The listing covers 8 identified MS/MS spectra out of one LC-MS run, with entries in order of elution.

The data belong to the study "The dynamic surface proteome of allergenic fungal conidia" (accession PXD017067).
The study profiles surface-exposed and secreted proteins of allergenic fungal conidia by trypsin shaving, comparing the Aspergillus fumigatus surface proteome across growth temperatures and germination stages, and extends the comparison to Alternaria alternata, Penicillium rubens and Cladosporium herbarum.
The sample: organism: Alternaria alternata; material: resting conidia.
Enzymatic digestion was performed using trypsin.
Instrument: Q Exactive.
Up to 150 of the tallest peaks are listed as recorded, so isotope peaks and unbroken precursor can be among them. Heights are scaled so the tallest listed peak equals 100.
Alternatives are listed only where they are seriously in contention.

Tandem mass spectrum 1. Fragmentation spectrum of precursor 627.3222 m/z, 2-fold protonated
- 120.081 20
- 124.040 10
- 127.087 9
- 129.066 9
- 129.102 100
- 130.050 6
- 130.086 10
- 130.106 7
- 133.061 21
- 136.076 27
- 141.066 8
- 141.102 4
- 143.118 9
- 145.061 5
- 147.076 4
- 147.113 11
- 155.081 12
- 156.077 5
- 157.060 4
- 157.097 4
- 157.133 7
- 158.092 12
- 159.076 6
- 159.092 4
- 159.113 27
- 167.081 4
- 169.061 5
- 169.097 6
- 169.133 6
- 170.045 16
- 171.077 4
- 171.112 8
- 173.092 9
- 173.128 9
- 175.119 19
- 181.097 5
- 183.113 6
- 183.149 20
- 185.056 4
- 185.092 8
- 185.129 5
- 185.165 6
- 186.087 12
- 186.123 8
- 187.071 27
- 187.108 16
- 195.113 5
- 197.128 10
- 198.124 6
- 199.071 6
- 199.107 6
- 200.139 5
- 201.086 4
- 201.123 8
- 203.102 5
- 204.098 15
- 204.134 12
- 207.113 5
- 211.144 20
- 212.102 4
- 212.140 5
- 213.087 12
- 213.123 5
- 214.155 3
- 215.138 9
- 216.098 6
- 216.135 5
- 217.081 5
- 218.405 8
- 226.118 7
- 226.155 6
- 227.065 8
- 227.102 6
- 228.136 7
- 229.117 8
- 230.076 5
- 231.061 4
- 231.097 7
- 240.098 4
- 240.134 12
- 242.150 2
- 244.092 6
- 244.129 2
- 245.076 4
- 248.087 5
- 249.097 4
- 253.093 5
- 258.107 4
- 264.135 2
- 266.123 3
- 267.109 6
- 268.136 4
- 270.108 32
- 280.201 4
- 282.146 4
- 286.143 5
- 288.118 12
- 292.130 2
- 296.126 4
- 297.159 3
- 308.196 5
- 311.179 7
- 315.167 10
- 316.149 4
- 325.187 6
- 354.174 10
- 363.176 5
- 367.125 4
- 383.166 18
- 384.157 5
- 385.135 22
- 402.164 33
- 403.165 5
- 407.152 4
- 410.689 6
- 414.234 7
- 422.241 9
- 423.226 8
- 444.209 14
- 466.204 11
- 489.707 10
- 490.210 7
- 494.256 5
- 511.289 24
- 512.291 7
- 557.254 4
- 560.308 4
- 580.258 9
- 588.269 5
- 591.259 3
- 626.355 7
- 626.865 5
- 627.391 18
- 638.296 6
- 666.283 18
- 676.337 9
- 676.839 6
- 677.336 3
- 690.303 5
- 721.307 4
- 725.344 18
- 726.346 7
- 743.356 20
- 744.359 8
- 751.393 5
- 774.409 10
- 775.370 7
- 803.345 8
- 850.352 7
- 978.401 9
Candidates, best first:
1. KAEDPTTPPINA [90%]
Peaks accounted for:
204.10,y2
414.23,y4
511.29,y5
200.14,b2
444.21,b4
743.36,b7
186.09,y2-H2O
187.07,y2-NH3
494.26,y5-NH3
183.11,b2-NH3
725.34,b7-H2O
363.18,b7-H2O++
512.29,y5 M+1
726.35,b7-H2O M+1
744.36,b7 M+1

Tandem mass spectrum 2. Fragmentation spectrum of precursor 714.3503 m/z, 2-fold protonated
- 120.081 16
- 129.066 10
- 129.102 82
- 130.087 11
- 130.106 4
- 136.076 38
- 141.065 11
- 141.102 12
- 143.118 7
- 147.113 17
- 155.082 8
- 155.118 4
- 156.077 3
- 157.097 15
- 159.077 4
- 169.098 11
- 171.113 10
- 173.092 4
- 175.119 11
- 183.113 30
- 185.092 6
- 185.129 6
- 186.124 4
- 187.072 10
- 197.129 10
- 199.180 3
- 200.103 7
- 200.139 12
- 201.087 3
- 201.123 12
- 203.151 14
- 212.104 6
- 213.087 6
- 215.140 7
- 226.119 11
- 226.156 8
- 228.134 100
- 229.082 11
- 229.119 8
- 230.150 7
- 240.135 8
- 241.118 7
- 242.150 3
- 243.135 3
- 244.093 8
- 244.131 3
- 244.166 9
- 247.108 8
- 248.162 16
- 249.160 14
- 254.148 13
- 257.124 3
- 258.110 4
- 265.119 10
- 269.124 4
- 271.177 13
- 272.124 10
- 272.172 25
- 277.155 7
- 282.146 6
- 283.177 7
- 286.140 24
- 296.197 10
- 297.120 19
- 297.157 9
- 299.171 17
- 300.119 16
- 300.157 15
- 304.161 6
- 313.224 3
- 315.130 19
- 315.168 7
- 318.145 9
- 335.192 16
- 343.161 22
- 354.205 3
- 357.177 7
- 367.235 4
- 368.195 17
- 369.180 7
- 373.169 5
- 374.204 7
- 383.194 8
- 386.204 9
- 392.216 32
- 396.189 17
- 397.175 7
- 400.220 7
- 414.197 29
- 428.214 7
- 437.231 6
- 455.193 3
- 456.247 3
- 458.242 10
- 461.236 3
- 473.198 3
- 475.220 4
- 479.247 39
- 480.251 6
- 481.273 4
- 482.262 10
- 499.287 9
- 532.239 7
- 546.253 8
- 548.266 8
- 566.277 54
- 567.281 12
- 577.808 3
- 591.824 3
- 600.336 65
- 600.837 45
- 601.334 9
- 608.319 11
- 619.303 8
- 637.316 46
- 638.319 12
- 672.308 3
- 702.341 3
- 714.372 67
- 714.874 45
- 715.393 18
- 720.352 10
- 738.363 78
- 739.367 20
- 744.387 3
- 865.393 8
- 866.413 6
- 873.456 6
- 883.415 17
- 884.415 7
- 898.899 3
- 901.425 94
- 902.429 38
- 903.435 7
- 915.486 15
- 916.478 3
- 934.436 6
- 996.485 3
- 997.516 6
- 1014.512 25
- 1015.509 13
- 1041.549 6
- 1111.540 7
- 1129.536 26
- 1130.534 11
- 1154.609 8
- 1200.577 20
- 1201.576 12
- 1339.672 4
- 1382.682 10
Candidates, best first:
1. AGVADIYTASSGSTK [90%]
Peaks accounted for:
147.11,y1
248.16,y2
335.19,y3
392.22,y4
479.25,y5
566.28,y6
637.32,y7
738.36,y8
901.43,y9
1014.51,y10
1129.54,y11
1200.58,y12
129.07,b2
228.13,b3
299.17,b4
414.20,b5
129.10,y1-H2O
130.09,y1-NH3
230.15,y2-H2O
374.20,y4-H2O
461.24,y5-H2O
548.27,y6-H2O
619.30,y7-H2O
720.35,y8-H2O
883.42,y9-H2O
396.19,b5-H2O
200.14,a3
271.18,a4
386.20,a5
141.07,internal AS-H2O
143.12,internal VA-CO
155.08,internal TA-H2O
157.10,internal GV
159.08,internal AS
171.11,internal VA
173.09,internal TA
187.07,internal AD
201.12,internal DI-CO
229.12,internal DI
247.11,internal YT-H2O
249.16,internal IY-CO
265.12,internal YT
277.16,internal IY
286.14,internal VAD
300.16,internal ADI
343.16,internal GVAD
136.08,imm Y
130.11,y1-H2O M+1
480.25,y5 M+1
567.28,y6 M+1
638.32,y7 M+1
739.37,y8 M+1
884.42,y9-H2O M+1
902.43,y9 M+1
903.44,y9 M+2
1015.51,y10 M+1
1130.53,y11 M+1
1201.58,y12 M+1

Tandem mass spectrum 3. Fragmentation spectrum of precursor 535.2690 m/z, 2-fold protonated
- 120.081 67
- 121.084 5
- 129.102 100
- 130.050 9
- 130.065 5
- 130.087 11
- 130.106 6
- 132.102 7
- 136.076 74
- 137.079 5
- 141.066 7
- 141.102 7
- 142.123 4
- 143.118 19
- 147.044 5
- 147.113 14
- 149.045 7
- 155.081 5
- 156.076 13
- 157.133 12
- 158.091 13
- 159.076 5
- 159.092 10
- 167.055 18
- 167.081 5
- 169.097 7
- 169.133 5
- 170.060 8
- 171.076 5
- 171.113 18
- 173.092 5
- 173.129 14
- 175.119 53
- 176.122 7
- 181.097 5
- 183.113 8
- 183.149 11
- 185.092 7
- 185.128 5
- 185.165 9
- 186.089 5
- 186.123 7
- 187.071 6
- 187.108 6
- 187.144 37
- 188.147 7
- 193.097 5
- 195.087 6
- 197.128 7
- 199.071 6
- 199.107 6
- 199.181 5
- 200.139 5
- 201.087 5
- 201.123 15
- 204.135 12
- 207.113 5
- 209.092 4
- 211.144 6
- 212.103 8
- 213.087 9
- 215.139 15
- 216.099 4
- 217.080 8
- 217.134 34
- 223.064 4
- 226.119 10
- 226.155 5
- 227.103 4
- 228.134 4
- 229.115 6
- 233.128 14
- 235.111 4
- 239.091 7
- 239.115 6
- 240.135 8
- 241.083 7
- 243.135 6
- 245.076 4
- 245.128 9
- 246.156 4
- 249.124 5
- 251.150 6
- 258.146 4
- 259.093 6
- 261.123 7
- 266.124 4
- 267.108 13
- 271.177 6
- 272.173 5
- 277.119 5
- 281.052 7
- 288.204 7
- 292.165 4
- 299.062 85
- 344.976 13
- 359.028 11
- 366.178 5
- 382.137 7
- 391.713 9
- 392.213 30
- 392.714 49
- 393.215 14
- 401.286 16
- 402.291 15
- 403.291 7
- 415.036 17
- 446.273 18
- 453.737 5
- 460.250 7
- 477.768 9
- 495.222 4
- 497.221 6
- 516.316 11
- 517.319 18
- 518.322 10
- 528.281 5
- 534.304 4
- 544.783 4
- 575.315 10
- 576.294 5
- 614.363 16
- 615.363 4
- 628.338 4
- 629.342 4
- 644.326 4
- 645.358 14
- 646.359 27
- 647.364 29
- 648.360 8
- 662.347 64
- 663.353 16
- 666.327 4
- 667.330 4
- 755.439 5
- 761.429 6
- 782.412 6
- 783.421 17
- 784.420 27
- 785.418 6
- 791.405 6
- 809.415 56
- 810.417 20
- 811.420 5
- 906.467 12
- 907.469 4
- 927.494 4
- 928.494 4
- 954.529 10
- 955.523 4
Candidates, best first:
1. YPFSETVAR [99%]
Peaks accounted for:
175.12,y1
246.16,y2
446.27,y4
575.32,y5
662.35,y6
809.42,y7
906.47,y8
453.74,y8++
261.12,b2
495.22,b4
158.09,y1-NH3
791.41,y7-H2O
233.13,a2
120.08,imm F
136.08,imm Y
121.08,imm F M+1
137.08,imm Y M+1
176.12,y1 M+1
663.35,y6 M+1
810.42,y7 M+1
811.42,y7 M+2
907.47,y8 M+1

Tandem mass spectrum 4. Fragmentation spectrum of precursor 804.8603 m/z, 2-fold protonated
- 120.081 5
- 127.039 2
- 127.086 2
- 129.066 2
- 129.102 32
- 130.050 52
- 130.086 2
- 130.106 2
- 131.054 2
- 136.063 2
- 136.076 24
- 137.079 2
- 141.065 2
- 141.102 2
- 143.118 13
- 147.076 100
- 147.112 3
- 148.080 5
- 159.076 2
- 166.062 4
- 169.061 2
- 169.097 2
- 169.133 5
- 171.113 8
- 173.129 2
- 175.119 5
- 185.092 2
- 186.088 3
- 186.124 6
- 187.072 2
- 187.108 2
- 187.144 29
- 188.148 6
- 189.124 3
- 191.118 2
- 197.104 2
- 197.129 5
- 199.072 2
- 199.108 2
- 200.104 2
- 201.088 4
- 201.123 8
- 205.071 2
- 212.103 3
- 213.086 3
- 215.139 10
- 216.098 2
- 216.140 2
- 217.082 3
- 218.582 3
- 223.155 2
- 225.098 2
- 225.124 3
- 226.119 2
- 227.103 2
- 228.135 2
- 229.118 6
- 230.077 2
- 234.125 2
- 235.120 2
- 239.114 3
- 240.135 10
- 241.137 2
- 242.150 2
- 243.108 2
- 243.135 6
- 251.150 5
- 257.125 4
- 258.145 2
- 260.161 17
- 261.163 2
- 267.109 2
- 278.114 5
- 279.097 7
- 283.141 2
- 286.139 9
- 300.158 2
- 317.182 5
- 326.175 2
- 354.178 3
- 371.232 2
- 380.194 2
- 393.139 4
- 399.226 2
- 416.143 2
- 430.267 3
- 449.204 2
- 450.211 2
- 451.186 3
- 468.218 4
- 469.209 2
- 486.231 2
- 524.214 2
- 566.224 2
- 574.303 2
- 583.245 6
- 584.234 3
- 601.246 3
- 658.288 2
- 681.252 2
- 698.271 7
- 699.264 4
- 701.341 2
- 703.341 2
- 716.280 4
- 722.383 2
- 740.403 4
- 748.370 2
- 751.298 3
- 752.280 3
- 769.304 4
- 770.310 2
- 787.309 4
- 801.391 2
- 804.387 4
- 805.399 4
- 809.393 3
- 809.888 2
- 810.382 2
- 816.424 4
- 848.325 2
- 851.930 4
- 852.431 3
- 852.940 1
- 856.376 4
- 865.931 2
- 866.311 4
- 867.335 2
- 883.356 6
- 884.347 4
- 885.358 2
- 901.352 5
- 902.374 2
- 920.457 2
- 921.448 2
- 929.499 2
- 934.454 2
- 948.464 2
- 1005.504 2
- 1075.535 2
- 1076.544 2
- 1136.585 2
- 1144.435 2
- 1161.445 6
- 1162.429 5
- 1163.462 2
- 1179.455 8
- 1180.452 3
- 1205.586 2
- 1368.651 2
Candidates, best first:
1. EGGKNDDANYDIGLQ [99%]
Peaks accounted for:
147.08,y1
260.16,y2
317.18,y3
430.27,y4
187.07,b2
486.23,b5
716.28,b7
451.19,b9++
1179.46,b11
129.07,y1-H2O
130.05,y1-NH3
242.15,y2-H2O
243.14,y2-NH3
300.16,y3-NH3
169.06,b2-H2O
354.18,b4-H2O
468.22,b5-H2O
469.21,b5-NH3
583.25,b6-H2O
584.23,b6-NH3
698.27,b7-H2O
699.26,b7-NH3
769.30,b8-H2O
883.36,b9-H2O
884.35,b9-NH3
1161.45,b11-H2O
1162.43,b11-NH3
159.08,a2
216.10,a3
143.12,internal IG-CO
171.11,internal IG
186.09,internal AN
186.12,internal GK
201.12,internal DI-CO
229.12,internal DI
230.08,internal ND
278.11,internal NY
279.10,internal YD
286.14,internal DIG
393.14,internal NYD
399.23,internal DIGL
416.14,internal NDDA
449.20,internal YDIG
136.08,imm Y
131.05,y1-NH3 M+1
137.08,imm Y M+1
148.08,y1 M+1
261.16,y2 M+1
770.31,b8-H2O M+1
885.36,b9-NH3 M+1
1180.45,b11 M+1

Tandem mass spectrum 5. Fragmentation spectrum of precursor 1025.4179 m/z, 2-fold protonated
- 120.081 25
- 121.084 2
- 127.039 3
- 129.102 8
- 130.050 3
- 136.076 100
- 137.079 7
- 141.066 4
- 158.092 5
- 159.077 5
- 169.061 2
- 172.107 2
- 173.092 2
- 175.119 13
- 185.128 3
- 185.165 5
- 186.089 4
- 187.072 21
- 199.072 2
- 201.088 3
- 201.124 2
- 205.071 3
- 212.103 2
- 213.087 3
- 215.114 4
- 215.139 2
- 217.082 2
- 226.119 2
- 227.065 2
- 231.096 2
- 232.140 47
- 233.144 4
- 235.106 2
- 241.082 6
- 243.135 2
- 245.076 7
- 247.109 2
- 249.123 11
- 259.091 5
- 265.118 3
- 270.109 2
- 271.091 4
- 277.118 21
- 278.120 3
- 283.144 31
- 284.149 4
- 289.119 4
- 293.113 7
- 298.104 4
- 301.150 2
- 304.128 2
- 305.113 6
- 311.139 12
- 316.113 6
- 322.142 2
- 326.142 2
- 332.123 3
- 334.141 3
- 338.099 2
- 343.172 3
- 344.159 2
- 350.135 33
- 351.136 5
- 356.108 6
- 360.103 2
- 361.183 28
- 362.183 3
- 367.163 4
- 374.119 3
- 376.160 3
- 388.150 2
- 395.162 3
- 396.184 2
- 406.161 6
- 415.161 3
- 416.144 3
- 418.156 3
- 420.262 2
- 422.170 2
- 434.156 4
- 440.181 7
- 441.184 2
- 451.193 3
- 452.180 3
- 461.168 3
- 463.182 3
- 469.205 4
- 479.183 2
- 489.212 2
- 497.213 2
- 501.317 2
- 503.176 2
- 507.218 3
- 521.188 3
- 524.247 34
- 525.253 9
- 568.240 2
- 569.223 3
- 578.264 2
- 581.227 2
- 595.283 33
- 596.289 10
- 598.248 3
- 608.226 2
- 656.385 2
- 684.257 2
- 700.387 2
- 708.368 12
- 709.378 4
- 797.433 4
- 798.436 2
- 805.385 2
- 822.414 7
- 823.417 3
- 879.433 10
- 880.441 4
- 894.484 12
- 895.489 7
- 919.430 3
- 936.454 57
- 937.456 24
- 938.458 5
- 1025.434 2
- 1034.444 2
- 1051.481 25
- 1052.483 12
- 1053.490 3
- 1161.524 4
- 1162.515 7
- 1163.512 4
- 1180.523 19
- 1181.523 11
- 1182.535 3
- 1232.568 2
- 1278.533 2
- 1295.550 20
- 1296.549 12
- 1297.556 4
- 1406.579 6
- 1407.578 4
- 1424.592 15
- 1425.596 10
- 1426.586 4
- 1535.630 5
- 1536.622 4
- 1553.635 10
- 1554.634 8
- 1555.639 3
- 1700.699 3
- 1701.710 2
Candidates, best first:
1. GEYFEEDEDGGNLAYEGR [99%]
Peaks accounted for:
175.12,y1
232.14,y2
361.18,y3
524.25,y4
595.28,y5
708.37,y6
822.41,y7
879.43,y8
936.45,y9
1051.48,y10
1180.52,y11
1295.55,y12
1424.59,y13
1553.64,y14
1700.70,y15
187.07,b2
350.14,b3
158.09,y1-NH3
215.11,y2-NH3
343.17,y3-H2O
344.16,y3-NH3
507.22,y4-NH3
805.39,y7-NH3
919.43,y9-NH3
1162.52,y11-H2O
1278.53,y12-NH3
1406.58,y13-H2O
1535.63,y14-H2O
169.06,b2-H2O
332.12,b3-H2O
159.08,a2
322.14,a3
185.13,internal LA
217.08,internal ED-CO
227.07,internal ED-H2O
231.10,internal EE-CO
235.11,internal AY
241.08,internal EE-H2O
245.08,internal ED
249.12,internal FE-CO
259.09,internal EE
265.12,internal EY-CO
277.12,internal FE
283.14,internal YF-CO
293.11,internal EY
311.14,internal YF
356.11,internal EED-H2O
360.10,internal DED
374.12,internal EED
388.15,internal FEE-H2O
406.16,internal FEE
422.17,internal EYF-H2O
440.18,internal EYF
521.19,internal FEED
569.22,internal EYFE
120.08,imm F
136.08,imm Y
121.08,imm F M+1
137.08,imm Y M+1
233.14,y2 M+1
278.12,internal FE M+1
284.15,internal YF-CO M+1
351.14,b3 M+1
362.18,y3 M+1
441.18,internal EYF M+1
525.25,y4 M+1
596.29,y5 M+1
823.42,y7 M+1
880.44,y8 M+1
937.46,y9 M+1
938.46,y9 M+2
1052.48,y10 M+1
1053.49,y10 M+2
1163.51,y11-H2O M+1
1181.52,y11 M+1
1182.54,y11 M+2
1296.55,y12 M+1
1297.56,y12 M+2
1407.58,y13-H2O M+1
1425.60,y13 M+1
1536.62,y14-H2O M+1
1554.63,y14 M+1
1555.64,y14 M+2
1701.71,y15 M+1

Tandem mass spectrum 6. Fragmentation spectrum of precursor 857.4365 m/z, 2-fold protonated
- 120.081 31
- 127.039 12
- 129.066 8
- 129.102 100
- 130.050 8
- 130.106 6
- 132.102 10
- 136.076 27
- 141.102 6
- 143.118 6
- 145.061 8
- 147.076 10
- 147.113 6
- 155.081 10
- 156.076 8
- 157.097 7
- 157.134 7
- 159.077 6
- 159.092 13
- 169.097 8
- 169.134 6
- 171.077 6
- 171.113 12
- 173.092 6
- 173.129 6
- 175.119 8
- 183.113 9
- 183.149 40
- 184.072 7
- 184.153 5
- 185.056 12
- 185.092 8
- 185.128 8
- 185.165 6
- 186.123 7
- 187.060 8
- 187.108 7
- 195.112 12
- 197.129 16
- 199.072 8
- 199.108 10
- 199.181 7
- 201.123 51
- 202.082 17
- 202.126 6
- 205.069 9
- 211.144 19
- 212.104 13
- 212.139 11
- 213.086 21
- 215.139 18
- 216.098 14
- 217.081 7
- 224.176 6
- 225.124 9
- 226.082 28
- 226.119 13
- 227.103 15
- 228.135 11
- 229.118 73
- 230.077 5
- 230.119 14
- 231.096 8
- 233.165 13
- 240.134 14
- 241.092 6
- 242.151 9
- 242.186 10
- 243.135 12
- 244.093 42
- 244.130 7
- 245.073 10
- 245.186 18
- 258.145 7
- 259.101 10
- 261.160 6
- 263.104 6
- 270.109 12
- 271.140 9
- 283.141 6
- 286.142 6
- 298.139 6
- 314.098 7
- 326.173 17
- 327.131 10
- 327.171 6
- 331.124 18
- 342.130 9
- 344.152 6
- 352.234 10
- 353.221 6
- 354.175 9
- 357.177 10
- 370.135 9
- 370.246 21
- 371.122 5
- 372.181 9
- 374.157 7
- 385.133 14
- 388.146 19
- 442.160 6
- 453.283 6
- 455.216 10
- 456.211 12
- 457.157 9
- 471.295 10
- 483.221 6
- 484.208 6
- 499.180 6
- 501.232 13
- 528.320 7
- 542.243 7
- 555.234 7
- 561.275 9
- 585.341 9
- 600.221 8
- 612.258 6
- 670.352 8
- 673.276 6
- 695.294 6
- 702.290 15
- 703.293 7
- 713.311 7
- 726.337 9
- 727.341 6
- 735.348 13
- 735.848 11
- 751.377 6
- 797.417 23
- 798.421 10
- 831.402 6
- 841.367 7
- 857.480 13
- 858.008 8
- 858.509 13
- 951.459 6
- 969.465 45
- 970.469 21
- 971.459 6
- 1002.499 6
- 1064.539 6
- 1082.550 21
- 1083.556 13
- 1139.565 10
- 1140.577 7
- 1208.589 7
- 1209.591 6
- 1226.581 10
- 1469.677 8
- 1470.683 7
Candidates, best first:
1. KLQTGGPDGDLGSNEIL [99%]
Peaks accounted for:
132.10,y1
245.19,y2
242.19,b2
370.25,b3
471.30,b4
528.32,b5
585.34,b6
797.42,b8
969.47,b10
1082.55,b11
1139.57,b12
1226.58,b13
1469.68,b15
735.35,b15++
224.18,b2-H2O
352.23,b3-H2O
353.22,b3-NH3
453.28,b4-H2O
951.46,b10-H2O
1064.54,b11-H2O
561.28,b12-H2O++
1208.59,b13-H2O
726.34,b15-H2O++
735.85,b15++ M+1
798.42,b8 M+1
970.47,b10 M+1
1083.56,b11 M+1
1140.58,b12 M+1
1209.59,b13-H2O M+1
1470.68,b15 M+1

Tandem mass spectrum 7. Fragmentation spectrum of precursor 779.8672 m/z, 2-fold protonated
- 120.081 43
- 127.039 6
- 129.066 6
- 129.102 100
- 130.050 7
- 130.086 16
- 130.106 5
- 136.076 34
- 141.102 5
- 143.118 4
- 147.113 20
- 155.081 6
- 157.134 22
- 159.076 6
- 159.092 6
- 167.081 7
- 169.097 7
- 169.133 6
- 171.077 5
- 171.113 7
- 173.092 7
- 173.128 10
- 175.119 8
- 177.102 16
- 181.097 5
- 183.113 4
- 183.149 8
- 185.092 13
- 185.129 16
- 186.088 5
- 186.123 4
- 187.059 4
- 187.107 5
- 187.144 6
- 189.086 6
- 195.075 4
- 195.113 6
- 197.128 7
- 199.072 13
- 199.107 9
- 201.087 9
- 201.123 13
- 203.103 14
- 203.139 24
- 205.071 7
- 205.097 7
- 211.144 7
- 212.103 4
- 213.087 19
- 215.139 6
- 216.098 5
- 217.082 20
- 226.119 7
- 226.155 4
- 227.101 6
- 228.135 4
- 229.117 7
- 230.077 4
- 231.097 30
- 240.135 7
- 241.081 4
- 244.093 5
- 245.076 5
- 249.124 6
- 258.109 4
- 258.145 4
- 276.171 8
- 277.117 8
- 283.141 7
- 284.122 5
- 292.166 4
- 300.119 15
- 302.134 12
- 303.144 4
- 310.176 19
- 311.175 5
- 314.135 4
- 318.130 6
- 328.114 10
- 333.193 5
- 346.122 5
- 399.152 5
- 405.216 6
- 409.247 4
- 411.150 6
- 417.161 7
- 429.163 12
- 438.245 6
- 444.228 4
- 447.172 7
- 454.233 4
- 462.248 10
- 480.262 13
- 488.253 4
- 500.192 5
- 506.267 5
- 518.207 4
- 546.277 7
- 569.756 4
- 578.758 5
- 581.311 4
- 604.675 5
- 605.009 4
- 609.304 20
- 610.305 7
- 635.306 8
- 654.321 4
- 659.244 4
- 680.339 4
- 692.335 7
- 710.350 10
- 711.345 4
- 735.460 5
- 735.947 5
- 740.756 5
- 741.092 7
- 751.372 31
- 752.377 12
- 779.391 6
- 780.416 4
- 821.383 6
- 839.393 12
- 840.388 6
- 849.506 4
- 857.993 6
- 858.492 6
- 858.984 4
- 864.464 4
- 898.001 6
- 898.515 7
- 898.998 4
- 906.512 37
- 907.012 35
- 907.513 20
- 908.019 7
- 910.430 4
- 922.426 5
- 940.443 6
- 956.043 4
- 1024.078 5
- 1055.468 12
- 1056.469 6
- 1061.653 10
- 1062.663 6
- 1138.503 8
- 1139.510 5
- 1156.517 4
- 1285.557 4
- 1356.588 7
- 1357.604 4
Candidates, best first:
1. GFKFETETDTEAIA [99%]
Peaks accounted for:
203.14,y2
205.10,b2
333.19,b3
480.26,b4
609.30,b5
710.35,b6
839.39,b7
940.44,b8
1055.47,b9
1156.52,b10
578.76,b10++
1285.56,b11
1356.59,b12
185.13,y2-H2O
462.25,b4-H2O
692.34,b6-H2O
821.38,b7-H2O
922.43,b8-H2O
1138.50,b10-H2O
569.76,b10-H2O++
177.10,a2
581.31,a5
284.12,internal TEA-H2O
300.12,internal TDT-H2O
302.13,internal TEA
318.13,internal TDT
328.11,internal ETD-H2O
346.12,internal ETD
405.22,internal KFE
417.16,internal DTEA
447.17,internal TETD
120.08,imm F
610.31,b5 M+1
1056.47,b9 M+1
1139.51,b10-H2O M+1

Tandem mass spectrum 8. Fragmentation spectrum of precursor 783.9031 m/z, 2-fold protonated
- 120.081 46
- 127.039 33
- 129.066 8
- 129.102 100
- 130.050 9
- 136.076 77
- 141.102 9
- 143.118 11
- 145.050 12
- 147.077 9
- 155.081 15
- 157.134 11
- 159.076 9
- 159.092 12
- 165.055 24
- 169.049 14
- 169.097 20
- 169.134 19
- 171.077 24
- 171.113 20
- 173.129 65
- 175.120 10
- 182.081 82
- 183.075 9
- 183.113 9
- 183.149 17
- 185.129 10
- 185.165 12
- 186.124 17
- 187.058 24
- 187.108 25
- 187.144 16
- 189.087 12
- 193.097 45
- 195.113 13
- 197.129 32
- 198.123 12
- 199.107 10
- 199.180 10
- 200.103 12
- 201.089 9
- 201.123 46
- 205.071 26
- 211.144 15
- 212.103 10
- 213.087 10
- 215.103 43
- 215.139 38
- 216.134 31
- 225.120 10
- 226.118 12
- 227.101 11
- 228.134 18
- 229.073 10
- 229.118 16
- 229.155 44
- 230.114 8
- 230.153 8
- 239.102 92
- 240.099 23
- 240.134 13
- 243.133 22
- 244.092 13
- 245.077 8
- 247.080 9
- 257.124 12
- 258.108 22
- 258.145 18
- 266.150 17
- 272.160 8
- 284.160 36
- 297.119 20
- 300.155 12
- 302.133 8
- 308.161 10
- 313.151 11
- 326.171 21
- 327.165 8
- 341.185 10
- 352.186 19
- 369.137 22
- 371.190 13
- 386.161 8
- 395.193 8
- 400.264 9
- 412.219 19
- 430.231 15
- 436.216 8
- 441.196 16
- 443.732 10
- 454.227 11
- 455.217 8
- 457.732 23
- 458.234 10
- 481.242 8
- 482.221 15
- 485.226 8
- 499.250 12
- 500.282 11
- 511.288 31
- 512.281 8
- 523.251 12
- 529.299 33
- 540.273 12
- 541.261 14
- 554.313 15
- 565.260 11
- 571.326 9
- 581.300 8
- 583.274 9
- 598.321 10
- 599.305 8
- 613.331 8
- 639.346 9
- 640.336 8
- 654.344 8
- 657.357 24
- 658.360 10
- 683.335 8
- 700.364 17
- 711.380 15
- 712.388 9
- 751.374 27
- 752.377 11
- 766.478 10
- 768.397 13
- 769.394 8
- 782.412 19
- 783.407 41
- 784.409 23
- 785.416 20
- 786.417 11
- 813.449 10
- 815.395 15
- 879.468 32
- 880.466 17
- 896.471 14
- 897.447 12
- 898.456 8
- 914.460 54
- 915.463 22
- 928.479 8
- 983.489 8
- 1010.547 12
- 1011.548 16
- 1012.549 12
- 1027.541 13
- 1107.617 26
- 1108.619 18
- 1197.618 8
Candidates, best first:
1. VDSKVQQELTSLGY [99%]
Peaks accounted for:
182.08,y1
239.10,y2
352.19,y3
540.27,y5
215.10,b2
302.13,b3
430.23,b4
529.30,b5
657.36,b6
914.46,b8
457.73,b8++
1027.54,b9
412.22,b4-H2O
511.29,b5-H2O
639.35,b6-H2O
640.34,b6-NH3
1197.62,b11-H2O
599.31,b11-H2O++
187.11,a2
240.13,internal SLG-H2O
258.15,internal SLG
371.19,internal QEL
499.25,internal QQEL
136.08,imm Y
458.23,b8++ M+1
658.36,b6 M+1
915.46,b8 M+1